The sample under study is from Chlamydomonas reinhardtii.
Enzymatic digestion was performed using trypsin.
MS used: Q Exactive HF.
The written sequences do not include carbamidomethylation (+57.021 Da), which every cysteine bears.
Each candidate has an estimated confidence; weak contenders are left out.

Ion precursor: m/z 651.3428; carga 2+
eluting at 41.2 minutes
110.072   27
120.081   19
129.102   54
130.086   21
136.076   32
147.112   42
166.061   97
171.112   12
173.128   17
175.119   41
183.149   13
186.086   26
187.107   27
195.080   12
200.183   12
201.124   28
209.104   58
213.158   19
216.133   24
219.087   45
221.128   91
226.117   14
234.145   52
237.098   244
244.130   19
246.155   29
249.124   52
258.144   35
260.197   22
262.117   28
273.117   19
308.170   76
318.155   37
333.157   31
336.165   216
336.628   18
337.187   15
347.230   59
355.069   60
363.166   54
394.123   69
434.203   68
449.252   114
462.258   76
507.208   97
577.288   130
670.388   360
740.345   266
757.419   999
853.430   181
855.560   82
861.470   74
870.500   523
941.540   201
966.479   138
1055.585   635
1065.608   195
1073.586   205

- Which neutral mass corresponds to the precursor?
  Neutral mass = 2 × (m/z − 1.00728) = 1300.671 Da.

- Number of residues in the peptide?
  Its length is 11 residues.

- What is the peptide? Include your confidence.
  [+27.9949]-HAVIIYDDLSK
Conf.: 90%

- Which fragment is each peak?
  110.072	Imm-H
129.102	y_1-18
130.086	y_1-17
136.076	Imm-Y
147.112	y_1
166.061	b_1
209.104	a_2
216.133	y_2-18
219.087	b_2-18
234.145	y_2
237.098	b_2
308.170	a_3
318.155	b_3-18
336.165	b_3
347.230	y_3
394.123	int YDD
449.252	b_4
462.258	y_4
507.208	int IYDD
577.288	y_5
740.345	y_6
853.430	y_7

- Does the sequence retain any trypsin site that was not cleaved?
  Zero missed sites.

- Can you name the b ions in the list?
  b1, b2, b3 and b4.

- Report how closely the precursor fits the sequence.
  theoretical_mz=651.3404; error=+3.6 ppm.

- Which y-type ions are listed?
  y1, y2, y3, y4, y5, y6 and y7.